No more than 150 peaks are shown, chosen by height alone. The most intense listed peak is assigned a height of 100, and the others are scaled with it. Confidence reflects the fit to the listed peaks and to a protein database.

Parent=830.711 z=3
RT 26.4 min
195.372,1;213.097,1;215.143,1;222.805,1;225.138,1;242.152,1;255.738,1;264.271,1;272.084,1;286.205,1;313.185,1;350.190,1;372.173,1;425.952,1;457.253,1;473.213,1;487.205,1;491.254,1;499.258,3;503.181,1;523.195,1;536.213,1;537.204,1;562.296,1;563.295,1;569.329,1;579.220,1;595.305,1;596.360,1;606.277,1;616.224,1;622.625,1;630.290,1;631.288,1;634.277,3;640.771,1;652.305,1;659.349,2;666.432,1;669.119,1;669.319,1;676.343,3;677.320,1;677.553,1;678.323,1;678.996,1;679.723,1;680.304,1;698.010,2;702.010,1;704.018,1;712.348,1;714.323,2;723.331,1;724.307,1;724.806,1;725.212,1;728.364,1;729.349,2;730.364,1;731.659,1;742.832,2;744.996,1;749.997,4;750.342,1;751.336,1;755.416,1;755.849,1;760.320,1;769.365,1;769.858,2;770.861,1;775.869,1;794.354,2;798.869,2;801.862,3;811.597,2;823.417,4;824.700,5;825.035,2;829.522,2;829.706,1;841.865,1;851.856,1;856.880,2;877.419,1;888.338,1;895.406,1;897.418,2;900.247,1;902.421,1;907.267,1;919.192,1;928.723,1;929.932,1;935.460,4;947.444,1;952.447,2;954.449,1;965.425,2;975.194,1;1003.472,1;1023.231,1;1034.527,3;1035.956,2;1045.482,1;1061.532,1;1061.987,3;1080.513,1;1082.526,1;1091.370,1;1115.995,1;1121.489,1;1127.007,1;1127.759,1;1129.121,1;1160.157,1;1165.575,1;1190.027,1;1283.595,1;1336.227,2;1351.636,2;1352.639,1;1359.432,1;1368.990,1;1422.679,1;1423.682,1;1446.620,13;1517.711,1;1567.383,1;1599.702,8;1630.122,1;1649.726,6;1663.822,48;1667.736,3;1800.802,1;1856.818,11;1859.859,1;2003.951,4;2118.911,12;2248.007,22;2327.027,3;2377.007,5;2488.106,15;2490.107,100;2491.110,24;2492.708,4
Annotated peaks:
491.25  y5+
562.30  y6+
676.34  y7+
823.42  y8+
952.45  y9+
1080.51  y10+
742.83  y13++
1599.70  y14+
1856.82  y17+
2003.95  y18+
2118.91  y19+
2248.01  y20+
750.00  y20+++
2377.01  y21+
372.17  b3+
487.21  b4+
634.28  b5+
1667.74  b14+
1035.96  b18++
669.32  y12-H2O++
1116.00  y20-NH3++
760.32  b7-H2O+
1649.73  b14-H2O+
215.14  a2+
606.28  a5+
824.70  parent-H2O+++
2490.11  parent+
563.30  y6+ M+1
825.04  parent-H2O+++ M+1
2491.11  parent+ M+1
Interpretation: IEEDFGSLDQ(deam)M(ox)KQEFNAAASSR
Match probability: 50%
Also possible: IEEDFGSLDQM(ox)KQ(deam)EFNAAASSR, 45%

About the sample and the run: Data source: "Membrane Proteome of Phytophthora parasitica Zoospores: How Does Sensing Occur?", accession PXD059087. Source organism: Phytophthora nicotianae. The sample: material: zoospore flagella membrane fraction; time: zoospore stage; medium: V8 liquid medium, then 2% water agar for 7 days, zoospores released in water; extract: membrane-enriched (Mem-PER), SDS-PAGE gel band in-gel tryptic digest. Proteins were digested with trypsin. Instrument used: timsTOF Pro.